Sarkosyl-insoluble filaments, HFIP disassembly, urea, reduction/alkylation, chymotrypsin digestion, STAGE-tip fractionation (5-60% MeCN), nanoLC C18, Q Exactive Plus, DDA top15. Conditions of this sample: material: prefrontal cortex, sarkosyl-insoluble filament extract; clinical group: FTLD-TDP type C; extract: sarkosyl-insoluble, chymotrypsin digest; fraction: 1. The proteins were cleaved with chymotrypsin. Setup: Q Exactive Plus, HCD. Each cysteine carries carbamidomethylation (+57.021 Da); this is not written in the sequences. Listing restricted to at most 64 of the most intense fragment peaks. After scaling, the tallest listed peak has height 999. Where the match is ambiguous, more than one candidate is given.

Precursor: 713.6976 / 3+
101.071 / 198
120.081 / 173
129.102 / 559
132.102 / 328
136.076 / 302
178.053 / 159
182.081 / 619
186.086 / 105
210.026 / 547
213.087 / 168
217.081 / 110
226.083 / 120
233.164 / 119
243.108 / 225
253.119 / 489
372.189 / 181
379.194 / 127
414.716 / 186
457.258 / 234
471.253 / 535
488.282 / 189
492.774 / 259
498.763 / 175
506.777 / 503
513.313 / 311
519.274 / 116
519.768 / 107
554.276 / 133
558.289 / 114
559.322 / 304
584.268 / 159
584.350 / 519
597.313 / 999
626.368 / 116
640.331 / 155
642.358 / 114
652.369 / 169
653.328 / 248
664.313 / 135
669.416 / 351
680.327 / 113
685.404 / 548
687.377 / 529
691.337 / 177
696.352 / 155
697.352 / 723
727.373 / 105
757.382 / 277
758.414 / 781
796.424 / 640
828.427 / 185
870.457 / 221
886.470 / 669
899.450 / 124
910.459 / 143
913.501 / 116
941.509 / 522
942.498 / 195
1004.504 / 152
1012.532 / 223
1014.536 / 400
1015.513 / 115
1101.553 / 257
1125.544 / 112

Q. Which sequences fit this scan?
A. KENPDIVNQSQQAQAREAL (prob. 0.99)

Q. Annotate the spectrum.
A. 132.102: y1, 488.282: y4, 559.322: y5, 687.377: y6, 758.414: y7, 886.470: y8, 1014.536: y9, 1101.553: y10, 372.189: b3, 584.268: b5, 697.352: b6, 796.424: b7, 910.459: b8, 519.768: b9++, 1125.544: b10, 691.337: b12++, 1004.504: b18++, 471.253: y4-NH3, 498.763: y9-H2O++, 680.327: b6-NH3, 554.276: b10-H2O++, 101.071: imm. Q